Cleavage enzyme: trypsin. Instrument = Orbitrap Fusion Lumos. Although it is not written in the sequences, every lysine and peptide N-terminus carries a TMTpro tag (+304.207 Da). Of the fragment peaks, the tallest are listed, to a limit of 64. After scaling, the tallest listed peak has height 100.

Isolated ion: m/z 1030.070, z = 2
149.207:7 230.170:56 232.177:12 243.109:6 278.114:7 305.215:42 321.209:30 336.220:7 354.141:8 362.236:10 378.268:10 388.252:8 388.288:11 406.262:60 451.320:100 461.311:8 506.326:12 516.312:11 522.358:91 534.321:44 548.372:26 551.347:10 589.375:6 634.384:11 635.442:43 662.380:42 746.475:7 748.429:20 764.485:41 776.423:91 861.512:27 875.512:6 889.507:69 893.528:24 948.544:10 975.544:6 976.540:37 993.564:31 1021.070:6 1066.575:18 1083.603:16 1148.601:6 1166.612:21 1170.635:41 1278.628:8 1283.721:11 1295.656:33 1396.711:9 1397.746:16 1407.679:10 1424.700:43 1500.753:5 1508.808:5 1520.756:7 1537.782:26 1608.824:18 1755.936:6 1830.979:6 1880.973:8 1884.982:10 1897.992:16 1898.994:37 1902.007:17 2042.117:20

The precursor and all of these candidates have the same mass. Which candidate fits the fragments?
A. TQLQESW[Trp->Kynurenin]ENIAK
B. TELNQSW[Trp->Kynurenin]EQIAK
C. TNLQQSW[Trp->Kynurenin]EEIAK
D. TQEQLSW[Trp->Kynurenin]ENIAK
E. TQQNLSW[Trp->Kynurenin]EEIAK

TQQNLSW[Trp->Kynurenin]EEIAK (E).

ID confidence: high
Labelled peaks:
451.320: y1
522.358: y2
635.442: y3
764.485: y4
893.528: y5
1083.603: y6
1170.635: y7
1283.721: y8
406.262: b1
534.321: b2
662.380: b3
776.423: b4
889.507: b5
976.540: b6
1166.612: b7
1295.656: b8
1424.700: b9
1537.782: b10
1608.824: b11
746.475: y4-H2O
875.512: y5-H2O
1066.575: y6-NH3
516.312: b2-H2O
1148.601: b7-H2O
1278.628: b8-NH3
1407.679: b9-NH3
1520.756: b10-NH3
378.268: a1
506.326: a2
634.384: a3
748.429: a4
861.512: a5
948.544: a6
1396.711: a9
1021.070: p-H2O²⁺
243.109: int. QN
278.114: int. SW[Trp->Kynurenin]
305.215: whole tag